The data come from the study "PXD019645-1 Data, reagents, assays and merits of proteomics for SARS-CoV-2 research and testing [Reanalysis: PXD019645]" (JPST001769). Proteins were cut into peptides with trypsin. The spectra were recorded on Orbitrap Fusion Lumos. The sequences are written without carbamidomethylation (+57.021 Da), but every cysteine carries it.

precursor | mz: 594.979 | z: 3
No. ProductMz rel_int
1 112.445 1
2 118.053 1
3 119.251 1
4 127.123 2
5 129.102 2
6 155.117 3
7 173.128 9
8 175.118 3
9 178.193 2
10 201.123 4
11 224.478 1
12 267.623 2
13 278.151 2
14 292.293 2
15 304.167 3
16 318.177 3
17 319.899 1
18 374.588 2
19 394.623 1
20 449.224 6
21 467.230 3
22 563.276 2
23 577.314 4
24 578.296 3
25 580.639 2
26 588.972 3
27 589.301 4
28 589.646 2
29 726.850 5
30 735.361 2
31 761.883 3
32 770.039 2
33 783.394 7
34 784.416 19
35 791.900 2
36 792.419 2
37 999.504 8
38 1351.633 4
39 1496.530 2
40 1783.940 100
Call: SLLTSRPEDTTHNRR (0.90)
Modifications: none | Chemical formula: C72H123N27O26 | Calculated mass: 1781.9133 Da | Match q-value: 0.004
Annotated peaks: 173.128 is a(2) | 175.118 is y(1) | 201.123 is b(2) | 563.276 is y(9)(2+) | 588.972 is precursor-H2O(3+) | 589.301 is precursor-NH3(3+) | 726.850 is b(13)(2+) | 735.361 is y(12)(2+) | 783.394 is y(13)-NH3(2+) | 784.416 is y(6) | 791.900 is y(13)(2+) | 999.504 is b(9) | 1351.633 is y(11)-NH3